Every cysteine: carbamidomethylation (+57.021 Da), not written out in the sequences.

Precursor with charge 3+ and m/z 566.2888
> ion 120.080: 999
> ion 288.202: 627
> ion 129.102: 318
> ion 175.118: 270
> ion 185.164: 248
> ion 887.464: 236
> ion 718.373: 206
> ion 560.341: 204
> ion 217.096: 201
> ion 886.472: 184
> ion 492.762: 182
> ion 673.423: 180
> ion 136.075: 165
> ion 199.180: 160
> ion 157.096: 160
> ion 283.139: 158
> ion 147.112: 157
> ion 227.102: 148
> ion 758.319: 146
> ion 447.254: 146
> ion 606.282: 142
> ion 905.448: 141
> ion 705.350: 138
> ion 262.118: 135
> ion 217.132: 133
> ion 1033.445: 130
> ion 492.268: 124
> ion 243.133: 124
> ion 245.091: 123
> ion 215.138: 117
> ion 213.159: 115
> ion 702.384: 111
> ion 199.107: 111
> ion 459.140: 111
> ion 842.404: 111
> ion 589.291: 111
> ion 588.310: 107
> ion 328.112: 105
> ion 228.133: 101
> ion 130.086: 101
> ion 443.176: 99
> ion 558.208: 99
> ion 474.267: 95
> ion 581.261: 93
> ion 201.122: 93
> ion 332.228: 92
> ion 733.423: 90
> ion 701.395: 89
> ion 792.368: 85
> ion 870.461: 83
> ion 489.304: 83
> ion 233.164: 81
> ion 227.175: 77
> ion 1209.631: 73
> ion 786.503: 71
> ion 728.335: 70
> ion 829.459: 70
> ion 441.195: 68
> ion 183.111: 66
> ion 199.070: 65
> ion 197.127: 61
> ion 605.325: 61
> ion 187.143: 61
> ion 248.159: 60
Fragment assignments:
ion	m/z
immonium F	120.080
y1-H2O	129.102
y1-NH3	130.086
y1	147.112
b2-NH3	245.091
b2	262.118
y3	332.228
int PETD	443.176
y4	447.254
y11++	605.325
y13++	718.373
y7	733.423
ID: FNPETDFLTGKDGKK
Assignment confidence: 90%
Molecular formula: C76H117N19O25
Precursor mass error: -1.3 ppm
Cleavages seen: 6 of 14
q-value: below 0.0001
Taxon: Mus musculus
Measured neutral mass: 1695.845 Da
Order not fixed by the main ion series: F1-N2, P3-E4, T5-L8, T9-K11, G13-K14
Probably mixed in: FPGQLNADLR, 2+, precursor 565.80. Ions: y1 175.118, y2 288.202, y4 474.267, y5 588.310, y6 701.395, y8 886.472

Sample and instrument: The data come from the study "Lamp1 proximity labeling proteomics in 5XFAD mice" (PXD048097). This sample is of Mus musculus origin. The sample: treatment: proximity labeling with Lamp1 bait. For digestion, trypsin was used. Recorded with HCD fragmentation (instrument: Q Exactive).